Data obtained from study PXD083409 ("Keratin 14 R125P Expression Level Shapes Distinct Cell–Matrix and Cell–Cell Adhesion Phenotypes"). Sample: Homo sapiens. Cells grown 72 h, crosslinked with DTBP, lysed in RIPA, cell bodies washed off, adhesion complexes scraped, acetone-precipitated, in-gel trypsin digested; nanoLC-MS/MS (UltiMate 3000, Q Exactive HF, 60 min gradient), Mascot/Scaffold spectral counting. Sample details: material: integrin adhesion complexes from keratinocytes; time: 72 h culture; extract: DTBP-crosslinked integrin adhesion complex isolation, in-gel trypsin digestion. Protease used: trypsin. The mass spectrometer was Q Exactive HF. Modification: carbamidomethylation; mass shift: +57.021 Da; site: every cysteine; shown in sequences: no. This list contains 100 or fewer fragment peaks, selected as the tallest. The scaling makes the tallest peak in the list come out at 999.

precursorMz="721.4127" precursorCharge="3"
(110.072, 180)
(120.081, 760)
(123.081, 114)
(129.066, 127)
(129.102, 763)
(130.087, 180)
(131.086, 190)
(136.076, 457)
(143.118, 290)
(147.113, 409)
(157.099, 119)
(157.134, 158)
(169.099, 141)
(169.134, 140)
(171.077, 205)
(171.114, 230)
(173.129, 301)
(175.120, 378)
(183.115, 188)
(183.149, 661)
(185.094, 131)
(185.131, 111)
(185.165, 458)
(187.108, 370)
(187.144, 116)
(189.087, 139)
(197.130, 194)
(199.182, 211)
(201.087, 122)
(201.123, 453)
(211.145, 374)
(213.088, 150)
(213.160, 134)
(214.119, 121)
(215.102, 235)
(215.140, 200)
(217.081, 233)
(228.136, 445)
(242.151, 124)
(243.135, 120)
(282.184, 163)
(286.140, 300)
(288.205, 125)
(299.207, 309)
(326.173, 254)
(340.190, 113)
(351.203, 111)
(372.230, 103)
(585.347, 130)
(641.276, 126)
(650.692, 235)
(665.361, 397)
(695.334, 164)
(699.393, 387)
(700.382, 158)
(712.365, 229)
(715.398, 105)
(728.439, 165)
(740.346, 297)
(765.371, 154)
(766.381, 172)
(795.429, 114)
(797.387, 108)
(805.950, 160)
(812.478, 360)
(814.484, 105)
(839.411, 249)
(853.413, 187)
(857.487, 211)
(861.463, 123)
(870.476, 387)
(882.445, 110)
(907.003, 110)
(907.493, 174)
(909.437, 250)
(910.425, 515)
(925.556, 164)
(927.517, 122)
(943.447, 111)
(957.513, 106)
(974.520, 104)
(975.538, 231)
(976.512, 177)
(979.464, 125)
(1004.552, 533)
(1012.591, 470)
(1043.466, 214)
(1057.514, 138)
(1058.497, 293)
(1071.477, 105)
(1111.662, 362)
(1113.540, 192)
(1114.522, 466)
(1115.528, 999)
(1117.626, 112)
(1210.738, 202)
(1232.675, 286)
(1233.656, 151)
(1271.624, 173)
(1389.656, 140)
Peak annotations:
147.113 → y1
372.230 → y4
585.347 → y6
699.393 → y7
812.478 → y8
925.556 → y9
1012.591 → y10
1111.662 → y11
1210.738 → y12
805.950 → y16^2
870.476 → y17^2
975.538 → y19^2
650.692 → y19^3
213.160 → b2
129.102 → y1-18
130.087 → y1-17
201.123 → y2-17
861.463 → y17-18^2
185.165 → a2
715.398 → prec-18^3
286.140 → int. GEV
340.190 → int. PLE
641.276 → int. PLEN(+0.98)GE
Proposed sequence: IVPLEN(+0.98)GEVVVSLINGRPGAK, probable, 90%
Molecular formula: C96H164N26O30
Matched intensity: 27%
Bonds covered: 12 of 20
From protein: Laminin subunit alpha-3 (LAMA3, Q16787)
Protein positions: 221-241
Order not fixed by the main ion series: I1-V2, P3-L4, N6-V9, G16-R17, P18-A20